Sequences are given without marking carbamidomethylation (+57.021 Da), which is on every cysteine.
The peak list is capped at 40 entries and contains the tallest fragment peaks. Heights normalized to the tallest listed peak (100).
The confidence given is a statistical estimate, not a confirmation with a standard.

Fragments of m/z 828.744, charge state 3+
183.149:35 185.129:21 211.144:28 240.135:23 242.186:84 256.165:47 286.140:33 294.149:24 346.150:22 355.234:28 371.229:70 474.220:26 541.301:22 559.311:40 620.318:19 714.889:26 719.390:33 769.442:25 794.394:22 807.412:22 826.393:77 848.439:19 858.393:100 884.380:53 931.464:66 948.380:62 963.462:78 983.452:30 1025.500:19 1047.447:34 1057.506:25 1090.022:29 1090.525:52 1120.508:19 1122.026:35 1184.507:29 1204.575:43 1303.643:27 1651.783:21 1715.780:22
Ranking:
  LKESTPLPISAYHVSGEYAM(+15.99)M(+15.99)K - 90%
Bond coverage: 8 of 21; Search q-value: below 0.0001; Organism: Ectocarpus siliculosus; Measured neutral mass: 2483.210 Da
Explained peaks: y15(2+) at 858.393, b2 at 242.186, y17(2+) at 963.462, y15-CH4SO(2+) at 826.393, b3 at 371.229, y17-CH4SO(2+) at 931.464, y8 at 948.380, y8-CH4SO at 884.380, y20-CH4SO(2+) isotope at 1090.525, b5 at 559.311, PL-CO internal at 183.149, y20(2+) at 1122.026, y9 at 1047.447, b13(2+) at 719.390, STP internal at 286.140, y9-CH4SO at 983.452, y10 at 1184.507, y20-CH4SO(2+) at 1090.022, PL internal at 211.144, y19(2+) at 1057.506, b7 at 769.442, y2 at 294.149, precursor-CH4SO(3+) at 807.412, y15 at 1715.780, b5-H2O at 541.301, y15-CH4SO at 1651.783, y10-CH4SO at 1120.508, y19-CH4SO(2+) at 1025.500

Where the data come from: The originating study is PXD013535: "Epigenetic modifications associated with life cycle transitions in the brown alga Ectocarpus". The sample analysed here came from Ectocarpus siliculosus. The study surveys histone post-translational modifications in the brown alga Ectocarpus by mass spectrometry of gel-purified histones. It combines this census with ChIP-seq and RNA-seq of sporophyte and gametophyte generations to relate histone marks to generation-biased gene expression. The deposited runs are identification runs. Enzyme used for proteolysis: trypsin. These are HCD spectra acquired on Q Exactive HF-X.